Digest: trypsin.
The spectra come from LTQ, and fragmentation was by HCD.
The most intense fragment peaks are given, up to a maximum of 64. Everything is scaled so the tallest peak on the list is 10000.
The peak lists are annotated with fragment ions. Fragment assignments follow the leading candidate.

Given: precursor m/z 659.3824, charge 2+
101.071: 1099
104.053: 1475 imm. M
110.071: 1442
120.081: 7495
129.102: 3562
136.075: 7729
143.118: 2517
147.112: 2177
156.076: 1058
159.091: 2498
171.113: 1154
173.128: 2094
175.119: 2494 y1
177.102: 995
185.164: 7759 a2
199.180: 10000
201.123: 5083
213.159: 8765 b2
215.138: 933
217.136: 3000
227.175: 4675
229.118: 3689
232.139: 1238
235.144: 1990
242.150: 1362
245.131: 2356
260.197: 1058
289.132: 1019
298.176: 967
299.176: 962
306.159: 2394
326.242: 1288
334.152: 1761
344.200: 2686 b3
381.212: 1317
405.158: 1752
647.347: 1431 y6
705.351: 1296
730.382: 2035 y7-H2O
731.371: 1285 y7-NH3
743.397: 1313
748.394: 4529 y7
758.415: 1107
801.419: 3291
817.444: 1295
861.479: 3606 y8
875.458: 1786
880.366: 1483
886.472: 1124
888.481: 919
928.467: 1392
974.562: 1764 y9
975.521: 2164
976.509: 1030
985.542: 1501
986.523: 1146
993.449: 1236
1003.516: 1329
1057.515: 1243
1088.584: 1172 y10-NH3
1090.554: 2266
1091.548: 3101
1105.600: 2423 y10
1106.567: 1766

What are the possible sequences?
LVMLLTNSASIR 99%

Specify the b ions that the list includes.
b2 and b3.

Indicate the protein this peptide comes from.
Lysine--tRNA ligase, chloroplastic/mitochondrial (OVA5, Q9LJE2), residues 579 to 590 (other genes whose proteins hold it: 2).